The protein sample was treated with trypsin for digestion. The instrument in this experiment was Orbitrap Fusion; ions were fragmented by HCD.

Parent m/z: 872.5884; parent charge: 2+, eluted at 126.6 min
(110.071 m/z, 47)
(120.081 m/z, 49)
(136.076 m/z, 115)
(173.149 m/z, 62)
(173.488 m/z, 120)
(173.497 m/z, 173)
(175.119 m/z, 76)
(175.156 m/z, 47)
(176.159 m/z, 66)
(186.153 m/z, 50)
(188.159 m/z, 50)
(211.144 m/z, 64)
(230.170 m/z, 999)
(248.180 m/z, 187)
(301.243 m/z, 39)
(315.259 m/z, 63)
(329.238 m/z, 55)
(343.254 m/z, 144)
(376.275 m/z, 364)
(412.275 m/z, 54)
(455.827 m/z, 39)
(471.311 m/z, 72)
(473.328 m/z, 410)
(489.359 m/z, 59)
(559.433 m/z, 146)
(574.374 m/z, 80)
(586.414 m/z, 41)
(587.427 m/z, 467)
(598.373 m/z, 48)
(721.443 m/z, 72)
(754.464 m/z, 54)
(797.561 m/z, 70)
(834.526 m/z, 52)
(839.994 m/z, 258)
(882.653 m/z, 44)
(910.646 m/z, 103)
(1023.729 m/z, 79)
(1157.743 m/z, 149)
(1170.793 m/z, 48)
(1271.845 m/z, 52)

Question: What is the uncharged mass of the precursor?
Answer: Subtract 1.00728 from the m/z and multiply the result by 2: 1743.162 Da.

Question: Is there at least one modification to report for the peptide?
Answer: Yes, namely a TMT 6/10/11-plex tag on the N-terminus, a TMT 6/10/11-plex tag on K1 and a TMT 6/10/11-plex tag on K9.

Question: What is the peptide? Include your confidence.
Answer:
1. (tmt)-K(tmt)PLIIFTPK(tmt), 99%

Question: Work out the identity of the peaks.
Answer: 120.08 is immonium F, 211.14 is int. PL, 230.17 is tag ion, 376.28 is y1, 455.83 is b4²⁺, 473.33 is y2, 559.43 is a1, 574.37 is y3, 587.43 is b1, 721.44 is y4, 797.56 is b3, 834.53 is y5, 882.65 is a4, 910.65 is b4, 1023.73 is b5, 1157.74 is y8, 1170.79 is b6, 1271.85 is b7

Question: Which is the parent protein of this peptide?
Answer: 2-oxoglutarate dehydrogenase-like, mitochondrial (A0A8D1QNH6), residues 909 to 917 (not unique: other genes encoding it, 28).